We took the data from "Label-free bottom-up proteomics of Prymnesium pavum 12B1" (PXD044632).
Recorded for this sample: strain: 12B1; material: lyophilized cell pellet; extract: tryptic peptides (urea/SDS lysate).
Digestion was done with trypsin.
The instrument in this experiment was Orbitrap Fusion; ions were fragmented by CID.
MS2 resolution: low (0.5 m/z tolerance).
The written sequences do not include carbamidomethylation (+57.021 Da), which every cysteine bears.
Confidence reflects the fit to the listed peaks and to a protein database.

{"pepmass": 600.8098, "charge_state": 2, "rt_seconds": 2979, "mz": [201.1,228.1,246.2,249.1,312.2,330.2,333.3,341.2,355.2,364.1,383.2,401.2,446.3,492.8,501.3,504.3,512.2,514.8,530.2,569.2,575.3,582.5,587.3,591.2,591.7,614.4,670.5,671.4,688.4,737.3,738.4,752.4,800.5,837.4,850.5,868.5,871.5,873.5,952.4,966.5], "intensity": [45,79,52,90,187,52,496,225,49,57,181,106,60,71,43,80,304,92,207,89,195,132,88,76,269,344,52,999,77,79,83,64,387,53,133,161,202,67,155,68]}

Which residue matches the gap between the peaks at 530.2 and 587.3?
Between the peaks lies a gap of 57.1, matching glycine (G), for which the residue mass is 57.0.

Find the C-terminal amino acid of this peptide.
Arginine, symbol R.

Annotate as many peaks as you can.
246.2,y2 +AR
333.3,y3 +S
446.3,y4 +I
614.4,y6 +PA
671.4,y7 +G
800.5,y8 +E
871.5,y9 +A
492.8,y10++ +L
330.2,b3 +ESL
401.2,b4 +A
530.2,b5 +E
587.3,b6 +G
868.5,b9 +PAI
966.5,y10-H2O
312.2,b3-H2O
383.2,b4-H2O
512.2,b5-H2O
569.2,b6-H2O
737.3,b8-H2O
850.5,b9-H2O
591.7,prec-H2O++

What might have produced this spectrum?
1. ESLAEGPAISAR - almost certain, 99%

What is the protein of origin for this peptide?
Isochorismatase-like domain-containing protein (AB1Y20_012845, A0AB34ILW5), residues 46 to 57.

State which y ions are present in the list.
y2, y3, y4, y6, y7, y8, y9 and y10.